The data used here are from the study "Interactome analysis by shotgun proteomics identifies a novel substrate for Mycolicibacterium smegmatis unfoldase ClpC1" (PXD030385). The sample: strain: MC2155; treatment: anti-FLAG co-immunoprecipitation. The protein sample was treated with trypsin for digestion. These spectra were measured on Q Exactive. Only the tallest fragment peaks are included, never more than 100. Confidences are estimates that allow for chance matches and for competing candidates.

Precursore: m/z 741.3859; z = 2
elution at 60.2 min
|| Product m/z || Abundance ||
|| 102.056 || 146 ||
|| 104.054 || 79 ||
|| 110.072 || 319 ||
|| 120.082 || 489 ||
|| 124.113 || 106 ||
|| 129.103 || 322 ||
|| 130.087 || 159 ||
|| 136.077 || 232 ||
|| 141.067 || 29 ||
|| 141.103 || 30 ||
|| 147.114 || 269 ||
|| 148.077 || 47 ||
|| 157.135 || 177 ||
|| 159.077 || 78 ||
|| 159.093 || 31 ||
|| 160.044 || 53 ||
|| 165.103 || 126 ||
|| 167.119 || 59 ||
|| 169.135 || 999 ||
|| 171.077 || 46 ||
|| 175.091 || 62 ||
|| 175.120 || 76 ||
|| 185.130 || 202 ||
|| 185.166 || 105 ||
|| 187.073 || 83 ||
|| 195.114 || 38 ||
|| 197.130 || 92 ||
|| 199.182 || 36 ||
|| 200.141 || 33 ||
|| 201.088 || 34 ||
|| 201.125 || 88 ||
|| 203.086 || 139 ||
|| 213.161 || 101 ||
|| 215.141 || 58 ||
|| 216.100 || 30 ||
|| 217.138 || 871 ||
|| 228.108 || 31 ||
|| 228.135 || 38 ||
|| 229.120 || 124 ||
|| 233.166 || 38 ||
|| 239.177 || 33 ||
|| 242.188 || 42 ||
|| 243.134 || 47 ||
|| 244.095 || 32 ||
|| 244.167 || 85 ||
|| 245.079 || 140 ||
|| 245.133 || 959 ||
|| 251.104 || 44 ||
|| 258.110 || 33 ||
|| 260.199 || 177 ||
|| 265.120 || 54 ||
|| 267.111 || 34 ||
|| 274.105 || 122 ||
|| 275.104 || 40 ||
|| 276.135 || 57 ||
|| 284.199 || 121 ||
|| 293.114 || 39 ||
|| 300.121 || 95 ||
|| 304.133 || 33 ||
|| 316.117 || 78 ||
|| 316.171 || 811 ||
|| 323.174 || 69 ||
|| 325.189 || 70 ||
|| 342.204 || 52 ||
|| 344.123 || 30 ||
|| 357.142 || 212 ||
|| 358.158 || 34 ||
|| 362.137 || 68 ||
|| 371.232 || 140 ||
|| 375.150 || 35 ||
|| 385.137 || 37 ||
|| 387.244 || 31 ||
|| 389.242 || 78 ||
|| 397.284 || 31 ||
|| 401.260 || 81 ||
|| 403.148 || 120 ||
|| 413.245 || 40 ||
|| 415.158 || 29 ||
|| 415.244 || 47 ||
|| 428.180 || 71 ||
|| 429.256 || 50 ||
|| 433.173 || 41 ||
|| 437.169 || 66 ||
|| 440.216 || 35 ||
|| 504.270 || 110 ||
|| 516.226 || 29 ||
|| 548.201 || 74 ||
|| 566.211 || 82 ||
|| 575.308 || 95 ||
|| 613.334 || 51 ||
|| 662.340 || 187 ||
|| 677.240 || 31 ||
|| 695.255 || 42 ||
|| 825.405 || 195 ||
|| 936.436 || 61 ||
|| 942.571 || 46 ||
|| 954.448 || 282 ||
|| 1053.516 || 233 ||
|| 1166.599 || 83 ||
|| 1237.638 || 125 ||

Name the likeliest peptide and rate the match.
LMALVEYSADEIK - near certain

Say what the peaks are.
imm E (102.056), imm M (104.054), y1-H2O (129.103), y1-NH3 (130.087), imm Y (136.077), internal SA-H2O (141.067), y1 (147.114), internal AL-CO (157.135), internal SA (159.077), internal MA-CO (175.091), internal AL (185.130), internal LV-CO (185.166), internal AD (187.073), internal VE-CO (201.125), internal MA (203.086), internal LV (213.161), internal EI-CO (215.141), a2 (217.138), internal VE (229.120), y2-H2O (242.188), internal EI (243.134), internal DE (245.079), b2 (245.133), internal YS (251.104), y2 (260.199), internal EY-CO (265.120), internal SAD (274.105), internal EY-H2O (275.104), internal ALV (284.199), internal EY (293.114), internal ADE (316.117), b3 (316.171), internal LVE (342.204), y3-H2O (371.232), y3 (389.242), a4 (401.260), internal SADE (403.148), internal ALVE (413.245), internal MALV (415.244), b4 (429.256), internal YSAD (437.169), y4 (504.270), y5 (575.308), y6 (662.340), y7 (825.405), y8-H2O (936.436), y8 (954.448), y9 (1053.516), y10 (1166.599), y11 (1237.638)